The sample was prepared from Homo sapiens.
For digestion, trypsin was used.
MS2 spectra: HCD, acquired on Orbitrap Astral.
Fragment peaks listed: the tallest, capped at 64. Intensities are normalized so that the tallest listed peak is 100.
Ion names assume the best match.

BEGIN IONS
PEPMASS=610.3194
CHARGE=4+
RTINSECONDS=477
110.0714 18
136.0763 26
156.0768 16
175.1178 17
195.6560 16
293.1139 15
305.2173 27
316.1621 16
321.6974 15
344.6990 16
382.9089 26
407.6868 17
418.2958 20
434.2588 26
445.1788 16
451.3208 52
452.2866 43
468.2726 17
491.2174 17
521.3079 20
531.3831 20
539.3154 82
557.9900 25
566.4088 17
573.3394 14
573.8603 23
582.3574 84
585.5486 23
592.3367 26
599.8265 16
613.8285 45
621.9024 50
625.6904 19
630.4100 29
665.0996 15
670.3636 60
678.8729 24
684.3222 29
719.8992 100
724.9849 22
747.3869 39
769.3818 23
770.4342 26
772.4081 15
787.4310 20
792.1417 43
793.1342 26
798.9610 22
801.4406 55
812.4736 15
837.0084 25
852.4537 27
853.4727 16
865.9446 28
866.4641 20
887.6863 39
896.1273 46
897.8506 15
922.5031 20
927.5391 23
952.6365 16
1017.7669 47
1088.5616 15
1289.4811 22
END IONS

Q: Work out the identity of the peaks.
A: y1 +H (156.0768) | b1 +[TMTpro]-E (434.2588) | b5 (812.4736) | b8²⁺ +REE (613.8285) | b9²⁺ +L (670.3636) | b10²⁺ +V (719.8992) | b11²⁺ +Y (801.4406) | b12²⁺ +E (865.9446) | b13²⁺ +L (922.5031) | immonium H (110.0714) | immonium Y (136.0763) | whole tag (305.2173)

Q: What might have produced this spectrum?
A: [TMTpro]-EGAIHREELVYELNPLDH, 99%

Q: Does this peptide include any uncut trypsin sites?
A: 1 (after R6).

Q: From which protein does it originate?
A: Complement C4-A (C4A, P0C0L4), residues 936 to 953; the same sequence is also encoded elsewhere (other genes: 1).

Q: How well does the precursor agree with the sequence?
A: The theoretical value, m/z 610.3213, yields a relative error of -3.2 ppm.

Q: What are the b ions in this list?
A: b1, b5, b8, b9, b10, b11, b12 and b13.